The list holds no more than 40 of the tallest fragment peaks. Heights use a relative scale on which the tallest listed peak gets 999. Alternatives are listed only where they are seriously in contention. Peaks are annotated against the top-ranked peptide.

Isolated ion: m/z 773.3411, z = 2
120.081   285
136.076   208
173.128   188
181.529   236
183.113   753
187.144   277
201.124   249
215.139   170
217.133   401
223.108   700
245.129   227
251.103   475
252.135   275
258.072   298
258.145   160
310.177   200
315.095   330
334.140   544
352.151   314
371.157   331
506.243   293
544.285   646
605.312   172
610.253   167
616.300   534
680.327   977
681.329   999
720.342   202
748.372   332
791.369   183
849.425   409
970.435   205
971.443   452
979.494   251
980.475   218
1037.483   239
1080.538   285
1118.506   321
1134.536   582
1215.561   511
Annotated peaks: immonium F = 120.08 | internal GPP = 252.14 | b3 = 258.07 | b4 = 315.10 | y6 = 544.29 | y13^2 = 616.30 | y8 = 748.37 | y9 = 849.43 | y11 = 1037.48 | y12 = 1134.54
Best match: (fo)-GDGGPPGMTGFP(ox)GAAGR
Posterior probability: 0.40
Other possibilities: something else (0.60)
Neutral mass: 1544.668 Da

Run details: The biological source of the sample is Mus musculus. Experimental condition: material: liver extracellular matrix scaffold; genotype: wild type (Mfap2+/+ littermate); treatment: carbon tetrachloride (CCl4) injection; time: 8 weeks of CCl4; extract: decellularized insoluble matrix, in-solution digest. The digest was prepared with trypsin. Which instrument and fragmentation? LTQ Orbitrap Elite and HCD.